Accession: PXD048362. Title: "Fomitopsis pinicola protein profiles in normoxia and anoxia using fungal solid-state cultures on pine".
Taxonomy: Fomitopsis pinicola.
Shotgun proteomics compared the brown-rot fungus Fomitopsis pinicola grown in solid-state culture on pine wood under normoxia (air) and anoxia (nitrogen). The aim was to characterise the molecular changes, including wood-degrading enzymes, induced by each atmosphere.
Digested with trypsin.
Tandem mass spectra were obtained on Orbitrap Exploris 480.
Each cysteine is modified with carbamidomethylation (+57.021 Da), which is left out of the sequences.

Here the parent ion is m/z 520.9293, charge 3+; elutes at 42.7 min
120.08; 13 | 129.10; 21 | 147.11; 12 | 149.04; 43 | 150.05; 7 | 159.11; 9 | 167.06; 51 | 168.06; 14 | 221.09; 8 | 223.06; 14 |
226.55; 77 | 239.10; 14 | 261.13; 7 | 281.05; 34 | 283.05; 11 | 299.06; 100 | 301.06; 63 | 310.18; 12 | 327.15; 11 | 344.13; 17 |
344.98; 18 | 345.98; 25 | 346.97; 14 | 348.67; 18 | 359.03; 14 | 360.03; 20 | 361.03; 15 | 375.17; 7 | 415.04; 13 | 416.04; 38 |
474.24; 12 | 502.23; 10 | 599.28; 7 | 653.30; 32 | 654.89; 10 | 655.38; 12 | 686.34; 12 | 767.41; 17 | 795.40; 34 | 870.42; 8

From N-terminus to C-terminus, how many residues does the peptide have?
Length: 13 residues.

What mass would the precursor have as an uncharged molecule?
Mass (neutral) 1559.766 Da, computed as (m/z − 1.00728) × 3.

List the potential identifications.
  SEREPPVIPMDYK - confident, 99%

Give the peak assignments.
b7 = 795.40, y5 = 653.30, y1-H2O = 129.10, b6++ = 348.67, a7 = 767.41, y2 = 310.18, y1 = 147.11, y5++ = 327.15, b4 = 502.23, b5 = 599.28